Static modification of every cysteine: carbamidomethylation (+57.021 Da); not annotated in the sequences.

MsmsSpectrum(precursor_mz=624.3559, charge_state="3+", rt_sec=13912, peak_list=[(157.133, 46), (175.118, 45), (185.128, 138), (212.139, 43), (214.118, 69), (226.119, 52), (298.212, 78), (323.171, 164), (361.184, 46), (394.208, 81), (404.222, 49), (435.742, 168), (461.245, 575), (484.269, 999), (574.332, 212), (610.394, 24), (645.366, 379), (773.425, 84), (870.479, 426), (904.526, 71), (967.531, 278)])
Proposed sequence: IALVNVFFPPQAIGGATR
Est. probability: 99%
Mods: none | Calculated mass: 1870.0465 Da | Precursor mass error: -0.3 ppm | Matched intensity: 99% | From protein: Glycosyl transferase (PP_1786, Q88LZ0) | Position in protein: 743-760 | Neutral mass: 1870.046 Da | Residues whose order the peaks leave open: I1-A2, V4-V6, G15-T17
Interpreted peaks:
y10(2+): 484.269
y5: 461.245
y9: 870.479
y7: 645.366
y10: 967.531
y6: 574.332
y9(2+): 435.742
PPQ internal: 323.171
b2: 185.128
y8: 773.425
PPQA internal: 394.208
b3: 298.212
b8: 904.526
VN internal: 214.118
PQ internal: 226.119
y4: 404.222
NVF internal: 361.184
a2: 157.133
y1: 175.118
b6: 610.394

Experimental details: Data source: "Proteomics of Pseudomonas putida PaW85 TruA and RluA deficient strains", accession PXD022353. Sample species: Pseudomonas putida KT2440. Conditions of this sample: strain: PaW85 (KT2440 isogenic); material: whole cells; genotype: wild type; medium: M9 glucose + casamino acids; time: mid-log phase. Protein digestion was performed with trypsin. The data come from LTQ Orbitrap XL.